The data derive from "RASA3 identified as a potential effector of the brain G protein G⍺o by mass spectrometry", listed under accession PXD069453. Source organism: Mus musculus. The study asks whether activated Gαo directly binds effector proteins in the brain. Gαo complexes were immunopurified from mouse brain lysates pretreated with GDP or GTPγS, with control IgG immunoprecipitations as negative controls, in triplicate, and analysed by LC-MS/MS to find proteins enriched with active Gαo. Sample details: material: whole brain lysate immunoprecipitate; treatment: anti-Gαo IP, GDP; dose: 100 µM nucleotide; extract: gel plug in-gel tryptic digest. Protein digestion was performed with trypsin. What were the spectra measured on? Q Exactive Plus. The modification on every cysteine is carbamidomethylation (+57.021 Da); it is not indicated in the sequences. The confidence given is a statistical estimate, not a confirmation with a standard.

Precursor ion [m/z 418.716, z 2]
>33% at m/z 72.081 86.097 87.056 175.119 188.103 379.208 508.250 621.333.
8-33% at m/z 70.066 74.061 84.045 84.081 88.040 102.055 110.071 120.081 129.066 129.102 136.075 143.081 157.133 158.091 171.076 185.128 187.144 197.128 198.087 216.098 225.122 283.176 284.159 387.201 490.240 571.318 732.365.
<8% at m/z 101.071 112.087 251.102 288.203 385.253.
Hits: {"NTLEGFR": "98%"}
Chemical formula: C36H57N11O12; Calculated mass: 835.4188 Da; Explained intensity: 63%; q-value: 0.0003; Measured neutral mass: 835.417 Da
Fragment matches:
175.119  y1
379.208  y3
508.250  y4
621.333  y5
216.098  b2
158.091  y1-NH3
490.240  y4-H2O
198.087  b2-H2O
87.056  a1
188.103  a2
74.061  immonium T
84.045  immonium E-H2O
86.097  immonium L/I
102.055  immonium E
112.087  immonium R-NH3
120.081  immonium F